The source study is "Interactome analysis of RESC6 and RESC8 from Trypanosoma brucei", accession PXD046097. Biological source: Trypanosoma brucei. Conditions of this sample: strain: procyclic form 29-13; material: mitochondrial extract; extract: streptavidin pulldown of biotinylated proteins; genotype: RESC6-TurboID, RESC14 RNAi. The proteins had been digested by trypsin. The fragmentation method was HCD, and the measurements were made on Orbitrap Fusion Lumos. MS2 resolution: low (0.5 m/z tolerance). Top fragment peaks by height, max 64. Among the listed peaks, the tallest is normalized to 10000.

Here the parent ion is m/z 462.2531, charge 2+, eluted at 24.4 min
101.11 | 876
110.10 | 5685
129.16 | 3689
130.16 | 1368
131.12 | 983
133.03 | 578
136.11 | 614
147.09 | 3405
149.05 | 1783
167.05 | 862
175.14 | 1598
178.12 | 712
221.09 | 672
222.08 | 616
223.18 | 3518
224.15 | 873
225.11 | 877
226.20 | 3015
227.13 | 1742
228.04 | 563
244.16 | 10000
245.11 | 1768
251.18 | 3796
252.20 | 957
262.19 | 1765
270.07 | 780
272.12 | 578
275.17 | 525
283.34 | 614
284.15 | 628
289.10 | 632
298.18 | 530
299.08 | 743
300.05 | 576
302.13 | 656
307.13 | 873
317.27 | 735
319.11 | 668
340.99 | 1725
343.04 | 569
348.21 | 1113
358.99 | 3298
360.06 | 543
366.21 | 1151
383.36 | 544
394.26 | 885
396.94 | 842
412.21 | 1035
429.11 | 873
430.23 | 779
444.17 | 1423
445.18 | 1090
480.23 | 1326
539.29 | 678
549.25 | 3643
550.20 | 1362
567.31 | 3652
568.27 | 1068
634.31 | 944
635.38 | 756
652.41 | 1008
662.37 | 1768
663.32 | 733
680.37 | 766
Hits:
1) HLDNSIPK 99%
Mods: none | Intensity explained: 47% | Bonds covered: 6 of 7 | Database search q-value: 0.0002 | Taxon: Trypanosoma brucei | Residues whose order the peaks leave open: H1-L2
Explained peaks:
101.11 | 876 = ?
110.10 | 5685 = ?
129.16 | 3689 = y1-H2O
130.16 | 1368 = ?
131.12 | 983 = ?
133.03 | 578 = ?
136.11 | 614 = ?
147.09 | 3405 = y1
149.05 | 1783 = ?
167.05 | 862 = ?
175.14 | 1598 = ?
178.12 | 712 = ?
221.09 | 672 = ?
222.08 | 616 = ?
223.18 | 3518 = a2
224.15 | 873 = ?
225.11 | 877 = ?
226.20 | 3015 = y2-H2O
227.13 | 1742 = ?
228.04 | 563 = ?
244.16 | 10000 = y2
245.11 | 1768 = ?
251.18 | 3796 = b2
252.20 | 957 = ?
262.19 | 1765 = ?
270.07 | 780 = ?
272.12 | 578 = ?
275.17 | 525 = ?
283.34 | 614 = ?
284.15 | 628 = ?
289.10 | 632 = ?
298.18 | 530 = ?
299.08 | 743 = ?
300.05 | 576 = ?
302.13 | 656 = ?
307.13 | 873 = ?
317.27 | 735 = ?
319.11 | 668 = ?
340.99 | 1725 = ?
343.04 | 569 = ?
348.21 | 1113 = b3-H2O
358.99 | 3298 = ?
360.06 | 543 = ?
366.21 | 1151 = b3
383.36 | 544 = ?
394.26 | 885 = ?
396.94 | 842 = ?
412.21 | 1035 = ?
429.11 | 873 = ?
430.23 | 779 = ?
444.17 | 1423 = y4
445.18 | 1090 = ?
480.23 | 1326 = b4
539.29 | 678 = a5
549.25 | 3643 = b5-H2O
550.20 | 1362 = ?
567.31 | 3652 = b5
568.27 | 1068 = b5 13C
634.31 | 944 = ?
635.38 | 756 = ?
652.41 | 1008 = ?
662.37 | 1768 = b6-H2O
663.32 | 733 = ?
680.37 | 766 = b6